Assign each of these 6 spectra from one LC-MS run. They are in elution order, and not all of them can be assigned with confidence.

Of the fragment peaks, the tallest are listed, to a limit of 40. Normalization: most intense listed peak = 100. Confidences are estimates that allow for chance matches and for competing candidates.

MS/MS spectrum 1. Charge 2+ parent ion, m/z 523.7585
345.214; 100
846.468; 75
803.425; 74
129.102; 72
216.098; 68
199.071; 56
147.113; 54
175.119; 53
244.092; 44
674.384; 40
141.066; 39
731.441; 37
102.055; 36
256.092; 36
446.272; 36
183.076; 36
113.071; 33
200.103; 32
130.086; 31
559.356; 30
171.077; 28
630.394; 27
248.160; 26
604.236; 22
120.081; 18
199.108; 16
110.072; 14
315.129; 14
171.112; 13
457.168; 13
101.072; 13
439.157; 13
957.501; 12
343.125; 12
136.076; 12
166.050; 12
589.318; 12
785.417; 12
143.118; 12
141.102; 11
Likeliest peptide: [Carbamidomethyl]-GEEDLTAVR
Posterior probability: 50%
Alternative assignments: GE[Carbamidomethyl]EDLTAVR - 20%; something unlisted - 30%
Fragment annotation (best match):
mz,ion
175.12,y_1
446.27,y_4
559.36,y_5
674.38,y_6
803.43,y_7
244.09,b_2
785.42,y_7-H2O
216.10,a_2
102.06,E immonium

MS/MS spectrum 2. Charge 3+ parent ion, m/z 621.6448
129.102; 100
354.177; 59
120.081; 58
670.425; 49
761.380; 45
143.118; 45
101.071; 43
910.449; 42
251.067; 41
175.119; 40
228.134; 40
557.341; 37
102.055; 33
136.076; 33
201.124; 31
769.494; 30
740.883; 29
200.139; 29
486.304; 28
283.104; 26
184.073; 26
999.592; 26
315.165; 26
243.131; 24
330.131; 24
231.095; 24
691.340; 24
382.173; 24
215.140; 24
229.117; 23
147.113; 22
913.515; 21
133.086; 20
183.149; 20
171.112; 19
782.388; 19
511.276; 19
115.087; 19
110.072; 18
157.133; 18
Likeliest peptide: GIGSGIGSAAESLGDAGAAATK isolated at M+2
Posterior probability: 60%
Alternative assignments: something unlisted - 40%
Fragment annotation:
mz,ion
147.11,y_1
761.38,y_9
171.11,b_2
228.13,b_3
315.17,b_4
129.10,y_1-H2O
354.18,b_5-H2O
143.12,a_2
200.14,a_3
102.06,E immonium

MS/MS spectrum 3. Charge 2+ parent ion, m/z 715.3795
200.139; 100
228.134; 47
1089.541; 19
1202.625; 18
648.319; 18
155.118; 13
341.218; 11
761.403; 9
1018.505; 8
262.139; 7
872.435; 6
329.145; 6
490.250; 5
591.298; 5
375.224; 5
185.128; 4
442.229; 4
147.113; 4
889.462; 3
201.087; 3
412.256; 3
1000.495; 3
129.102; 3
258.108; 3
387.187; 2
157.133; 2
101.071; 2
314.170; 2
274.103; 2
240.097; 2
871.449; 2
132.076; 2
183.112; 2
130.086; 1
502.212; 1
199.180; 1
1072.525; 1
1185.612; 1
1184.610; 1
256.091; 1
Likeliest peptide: [Carbamidomethyl]-GIIAEQLGTDLDK
Posterior probability: 65%
Alternative assignments: something unlisted - 35%
Fragment annotation:
mz,ion
147.11,y_1
262.14,y_2
375.22,y_3
490.25,y_4
591.30,y_5
648.32,y_6
761.40,y_7
889.46,y_8
1018.51,y_9
1089.54,y_10
1202.63,y_11
228.13,b_2
341.22,b_3
412.26,b_4
129.10,y_1-H2O
130.09,y_1-NH3
871.45,y_8-H2O
872.44,y_8-NH3
1000.50,y_9-H2O
1184.61,y_11-H2O
200.14,a_2
157.13,internal IA-CO
185.13,internal IA
201.09,internal AE
240.10,internal EQ-H2O
256.09,internal GTD-H2O
258.11,internal EQ
274.10,internal GTD
314.17,internal IAE
329.15,internal AEQ
387.19,internal LGTD
442.23,internal IAEQ
101.07,Q immonium
1185.61,y_11-H2O iso1

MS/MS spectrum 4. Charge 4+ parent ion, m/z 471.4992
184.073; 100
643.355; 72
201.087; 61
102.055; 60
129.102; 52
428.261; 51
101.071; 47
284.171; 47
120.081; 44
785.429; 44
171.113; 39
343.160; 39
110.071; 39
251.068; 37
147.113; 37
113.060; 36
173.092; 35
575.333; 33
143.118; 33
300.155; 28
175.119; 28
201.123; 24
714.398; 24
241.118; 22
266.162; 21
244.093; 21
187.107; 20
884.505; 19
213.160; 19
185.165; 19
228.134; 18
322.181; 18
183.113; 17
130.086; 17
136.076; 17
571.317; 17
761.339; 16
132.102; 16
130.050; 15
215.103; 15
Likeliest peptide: VDQVEGAVAEVAAPYVHK isolated at M+1
Posterior probability: 90%
Share of listed intensity explained: 48%
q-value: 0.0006
Fragment annotation:
mz,ion
147.11,y_1
284.17,y_2
643.36,y_5
322.18,y_5 2+
714.40,y_6
785.43,y_7
884.51,y_8
215.10,b_2
343.16,b_3
129.10,y_1-H2O
130.09,y_1-NH3
266.16,y_2-H2O
187.11,a_2
228.13,internal GAV
300.16,internal VAE
101.07,Q immonium
102.06,E immonium
110.07,H immonium
136.08,Y immonium

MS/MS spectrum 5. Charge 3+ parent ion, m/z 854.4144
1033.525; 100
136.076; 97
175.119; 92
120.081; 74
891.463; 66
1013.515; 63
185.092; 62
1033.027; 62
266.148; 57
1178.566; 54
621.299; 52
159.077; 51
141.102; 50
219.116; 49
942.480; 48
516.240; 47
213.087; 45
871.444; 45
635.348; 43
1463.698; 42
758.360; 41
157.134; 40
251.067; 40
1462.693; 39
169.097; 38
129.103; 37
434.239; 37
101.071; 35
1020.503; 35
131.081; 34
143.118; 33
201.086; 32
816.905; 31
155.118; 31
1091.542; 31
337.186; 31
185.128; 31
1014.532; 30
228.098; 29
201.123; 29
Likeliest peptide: SASYSPPAPAPAN[Deamidated]GLSAEQQAFLER isolated at M+1
Posterior probability: 90%
Share of listed intensity explained: 51%
Fragment annotation:
mz,ion
175.12,y_1
635.35,y_5
891.46,y_7
1020.50,y_8
1091.54,y_9
1178.57,y_10
1463.70,y_13
1033.03,y_20 2+
159.08,b_2
228.10,b_3-H2O
131.08,a_2
266.15,internal PPA
337.19,internal PAPA
434.24,internal PPAPA
101.07,Q immonium
120.08,F immonium
136.08,Y immonium
1033.53,y_20 2+ iso1

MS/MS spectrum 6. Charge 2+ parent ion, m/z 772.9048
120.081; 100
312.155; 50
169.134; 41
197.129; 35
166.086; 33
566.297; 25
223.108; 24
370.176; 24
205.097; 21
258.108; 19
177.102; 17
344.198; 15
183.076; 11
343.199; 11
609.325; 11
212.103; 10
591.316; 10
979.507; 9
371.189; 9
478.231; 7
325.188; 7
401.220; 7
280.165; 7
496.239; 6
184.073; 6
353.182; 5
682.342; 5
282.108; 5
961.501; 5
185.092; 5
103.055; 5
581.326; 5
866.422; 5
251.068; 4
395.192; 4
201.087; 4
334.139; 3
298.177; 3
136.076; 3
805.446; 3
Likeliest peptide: EAGLPVDPSIPVFGF
Posterior probability: 99%
Share of listed intensity explained: 84%
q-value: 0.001
Peptide ends: one end was not made by the enzyme
Fragment annotation:
mz,ion
166.09,y_1
223.11,y_2
370.18,y_3
566.30,y_5
201.09,b_2
258.11,b_3
371.19,b_4
682.34,b_7
866.42,b_9
979.51,b_10
205.10,y_2-H2O
183.08,b_2-H2O
353.18,b_4-H2O
961.50,b_10-H2O
343.20,a_4
169.13,internal PV-CO
185.09,internal PS
197.13,internal PV
280.17,internal PSI-H2O
298.18,internal PSI
312.16,internal PVD
344.20,internal PVF
401.22,internal PVFG
496.24,internal PVDPS
609.33,internal PVDPSI
120.08,F immonium

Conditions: In terms of species, the sample is from Chlorella vulgaris. The sample: material: whole cells; treatment: spark discharge; extract: pellet; time: directly processed. Digestion protease: trypsin. Mass spectrometer: Q Exactive. Fragmentation method: HCD.